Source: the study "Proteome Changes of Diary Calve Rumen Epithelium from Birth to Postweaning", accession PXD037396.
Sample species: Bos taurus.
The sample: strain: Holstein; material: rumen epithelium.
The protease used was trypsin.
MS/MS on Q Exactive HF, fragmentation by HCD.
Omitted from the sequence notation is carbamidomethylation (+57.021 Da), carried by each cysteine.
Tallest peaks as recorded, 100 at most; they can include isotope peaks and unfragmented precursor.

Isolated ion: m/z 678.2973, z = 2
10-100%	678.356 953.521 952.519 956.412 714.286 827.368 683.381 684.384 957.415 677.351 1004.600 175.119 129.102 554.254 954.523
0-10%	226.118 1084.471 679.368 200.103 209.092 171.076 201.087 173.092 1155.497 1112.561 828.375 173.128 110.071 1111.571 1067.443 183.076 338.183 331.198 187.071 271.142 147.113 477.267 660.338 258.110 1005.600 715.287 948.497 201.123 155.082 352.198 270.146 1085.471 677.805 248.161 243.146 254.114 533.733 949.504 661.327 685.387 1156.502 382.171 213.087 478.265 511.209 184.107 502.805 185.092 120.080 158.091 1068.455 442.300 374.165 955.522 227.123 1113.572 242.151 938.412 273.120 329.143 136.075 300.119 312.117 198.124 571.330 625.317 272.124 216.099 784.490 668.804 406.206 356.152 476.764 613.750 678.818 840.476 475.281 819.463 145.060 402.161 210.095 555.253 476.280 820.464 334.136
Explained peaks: 175.119 y1 +R | 338.183 y2 +Y | 554.254 y4 +SE | 714.286 y5 +C | 827.368 y6 +L | 956.412 y7 +E | 1084.471 y8 +Q | 1155.497 y9 +A | 201.087 b2 +EA | 272.124 b3 +A | 158.091 y1-NH3 | 938.412 y7-H2O | 1067.443 y8-NH3 | 533.733 y8-H2O++ | 183.076 b2-H2O | 254.114 b3-H2O | 382.171 b4-H2O | 511.209 b5-H2O | 173.092 a2 | 271.142 internal AAQ | 329.143 internal AQE | 136.075 immonium Y | 555.253 y4 13C | 715.287 y5 13C | 828.375 y6 13C | 957.415 y7 13C | 1068.455 y8-NH3 13C | 1085.471 y8 13C | 1156.502 y9 13C
ID: EAAQELCSEYR
Estimated probability: 99%
Alternatives: none
Formula: C55H86N16O22S
Monoisotopic mass: 1354.5823 Da
Species: Bos taurus
Neutral mass: 1354.580 Da
Residues the ladder does not order: E1-A2, S8-E9